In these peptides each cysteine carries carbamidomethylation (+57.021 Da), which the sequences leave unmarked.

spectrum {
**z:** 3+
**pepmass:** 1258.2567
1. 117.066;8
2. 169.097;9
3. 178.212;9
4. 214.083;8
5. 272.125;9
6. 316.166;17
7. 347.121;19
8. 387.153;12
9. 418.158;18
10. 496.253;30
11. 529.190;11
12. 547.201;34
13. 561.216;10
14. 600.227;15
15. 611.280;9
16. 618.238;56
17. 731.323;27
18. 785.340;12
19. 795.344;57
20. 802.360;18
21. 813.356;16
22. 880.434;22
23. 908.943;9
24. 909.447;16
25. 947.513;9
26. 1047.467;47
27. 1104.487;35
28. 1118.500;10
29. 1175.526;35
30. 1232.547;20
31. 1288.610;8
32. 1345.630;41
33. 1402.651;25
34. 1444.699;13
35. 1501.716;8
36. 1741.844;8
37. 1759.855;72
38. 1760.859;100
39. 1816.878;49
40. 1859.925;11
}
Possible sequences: unidentified

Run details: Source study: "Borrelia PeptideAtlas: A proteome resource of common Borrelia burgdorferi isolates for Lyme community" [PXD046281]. The biological material was derived from Borreliella burgdorferi. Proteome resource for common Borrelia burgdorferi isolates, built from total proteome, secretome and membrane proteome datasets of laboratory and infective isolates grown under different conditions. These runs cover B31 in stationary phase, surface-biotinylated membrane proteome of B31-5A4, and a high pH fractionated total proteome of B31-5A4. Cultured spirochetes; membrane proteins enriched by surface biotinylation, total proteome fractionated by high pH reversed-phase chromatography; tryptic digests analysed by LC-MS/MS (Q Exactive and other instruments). Recorded for this sample: run type: fraction series; strain: B31-5A4; extract: total proteome, high pH reversed-phase fractionation; fraction: fraction 6.